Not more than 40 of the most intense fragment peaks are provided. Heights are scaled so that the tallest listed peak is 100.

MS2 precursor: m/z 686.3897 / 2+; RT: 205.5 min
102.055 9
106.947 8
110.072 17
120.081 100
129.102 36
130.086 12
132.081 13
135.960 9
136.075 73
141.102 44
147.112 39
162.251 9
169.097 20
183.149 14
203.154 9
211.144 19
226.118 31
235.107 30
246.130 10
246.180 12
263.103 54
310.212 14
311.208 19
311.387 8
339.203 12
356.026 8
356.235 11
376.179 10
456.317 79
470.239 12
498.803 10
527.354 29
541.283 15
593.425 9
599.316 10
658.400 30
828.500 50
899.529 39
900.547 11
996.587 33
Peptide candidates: {"FDLPAGLMAPLVK": "99%"}
Modifications: none
Calculated mass: 1370.7632 Da
Error: +1.2 ppm
Bond coverage: 9 of 12
Source protein: Calcium homeostasis endoplasmic reticulum protein (CHERP, Q8IWX8)
Organism: Homo sapiens
Measured neutral mass: 1370.765 Da
Order not fixed by the main ion series: F1-D2, G6-L7, P10-L11
Fragment annotation:
120.081: immonium F
129.102: y1-H2O
130.086: y1-NH3
141.102: int. PA-CO
147.112: y1
169.097: int. PA
183.149: int. LP-CO
211.144: int. LP
226.118: int. PAG
235.107: a2
246.180: y2
263.103: b2
310.212: int. PLV
339.203: int. LPAG
456.317: y4
470.239: int. PAGLM
498.803: y10^2
527.354: y5
541.283: int. PAGLMA
658.400: y6
828.500: y8
899.529: y9
996.587: y10

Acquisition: The origin of the sample is Homo sapiens. Sample details: material: colon mucosa biopsy (sigmoid); clinical group: ulcerative colitis (non-inflamed tissue); method: nanoLC C18, Q Exactive Plus, positive DDA, label-free. MS/MS fragmentation: HCD.